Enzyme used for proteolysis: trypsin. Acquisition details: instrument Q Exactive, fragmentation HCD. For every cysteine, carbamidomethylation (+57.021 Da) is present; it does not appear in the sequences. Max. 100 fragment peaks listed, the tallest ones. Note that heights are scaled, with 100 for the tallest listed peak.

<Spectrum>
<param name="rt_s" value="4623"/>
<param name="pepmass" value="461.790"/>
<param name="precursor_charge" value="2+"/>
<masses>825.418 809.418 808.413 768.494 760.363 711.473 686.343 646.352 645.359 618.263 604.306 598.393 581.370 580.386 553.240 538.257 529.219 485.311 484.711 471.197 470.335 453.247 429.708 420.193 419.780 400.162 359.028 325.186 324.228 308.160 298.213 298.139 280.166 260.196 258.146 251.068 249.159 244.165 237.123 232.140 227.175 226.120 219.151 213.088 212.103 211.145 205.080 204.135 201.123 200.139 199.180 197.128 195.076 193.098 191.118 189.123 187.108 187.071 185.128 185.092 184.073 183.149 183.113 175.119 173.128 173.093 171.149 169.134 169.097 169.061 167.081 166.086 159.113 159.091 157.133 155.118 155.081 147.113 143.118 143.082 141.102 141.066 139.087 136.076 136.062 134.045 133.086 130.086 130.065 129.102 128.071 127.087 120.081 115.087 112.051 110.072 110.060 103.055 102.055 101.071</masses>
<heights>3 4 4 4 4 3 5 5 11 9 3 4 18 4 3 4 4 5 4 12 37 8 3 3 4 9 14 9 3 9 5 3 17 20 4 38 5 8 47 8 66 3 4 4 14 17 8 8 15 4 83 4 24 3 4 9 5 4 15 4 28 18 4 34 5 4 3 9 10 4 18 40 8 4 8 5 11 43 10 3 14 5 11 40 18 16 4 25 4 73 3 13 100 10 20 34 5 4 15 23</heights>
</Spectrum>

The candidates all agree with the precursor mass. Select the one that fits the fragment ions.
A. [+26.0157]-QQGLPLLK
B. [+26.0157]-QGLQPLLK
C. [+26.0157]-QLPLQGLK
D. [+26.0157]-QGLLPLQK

B fits best.

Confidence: very likely, 85%
Annotated peaks:
129.102 y1-H2O
147.113 y1
470.335 y4
130.086 y1-NH3
195.076 b2-NH3
101.071 Imm-Q
260.196 y2
581.370 y5-NH3
212.103 b2
127.087 a1
155.081 b1
308.160 b3-NH3
325.186 b3
453.247 b4
646.352 b6-NH3
598.393 y5
768.494 y7
711.473 y6